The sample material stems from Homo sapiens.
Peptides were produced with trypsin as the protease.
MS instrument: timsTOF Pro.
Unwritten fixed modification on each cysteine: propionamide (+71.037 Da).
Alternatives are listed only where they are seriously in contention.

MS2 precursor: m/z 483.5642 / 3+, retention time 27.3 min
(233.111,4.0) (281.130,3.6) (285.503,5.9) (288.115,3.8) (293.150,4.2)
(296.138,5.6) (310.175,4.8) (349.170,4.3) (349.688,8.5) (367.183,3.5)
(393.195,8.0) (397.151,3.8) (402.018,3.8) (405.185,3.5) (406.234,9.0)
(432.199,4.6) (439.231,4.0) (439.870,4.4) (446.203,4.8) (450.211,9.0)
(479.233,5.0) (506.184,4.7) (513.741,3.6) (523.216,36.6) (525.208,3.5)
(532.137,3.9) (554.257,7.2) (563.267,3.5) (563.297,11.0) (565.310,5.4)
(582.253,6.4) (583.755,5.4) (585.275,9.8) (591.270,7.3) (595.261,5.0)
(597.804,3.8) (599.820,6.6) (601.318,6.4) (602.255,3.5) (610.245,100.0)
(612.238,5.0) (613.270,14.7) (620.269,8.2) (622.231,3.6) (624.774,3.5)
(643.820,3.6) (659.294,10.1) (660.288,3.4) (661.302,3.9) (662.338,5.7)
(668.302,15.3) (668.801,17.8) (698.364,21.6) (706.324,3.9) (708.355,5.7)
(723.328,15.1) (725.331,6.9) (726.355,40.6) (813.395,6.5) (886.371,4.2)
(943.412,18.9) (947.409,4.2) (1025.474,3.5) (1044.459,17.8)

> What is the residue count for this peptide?
12 residues.

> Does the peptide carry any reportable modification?
None.

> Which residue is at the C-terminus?
R, that is, arginine.

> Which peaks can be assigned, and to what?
{"349.170": "y2", "523.216": "y3", "610.245": "y4", "723.328": "y5", "943.412": "y7", "1044.459": "y8", "591.270": "y9²⁺", "668.302": "y11²⁺", "563.297": "b6", "726.355": "b7", "506.184": "y3-NH3", "582.253": "y9-H2O²⁺", "659.294": "y11-H2O²⁺", "708.355": "b7-H2O", "698.364": "a7", "296.138": "int(GHT)", "450.211": "int(PGHTG)", "613.270": "int(PGHTGY)", "668.801": "y11²⁺ 13C"}

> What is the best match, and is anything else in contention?
LPGHTGYLSCCR, probability 0.99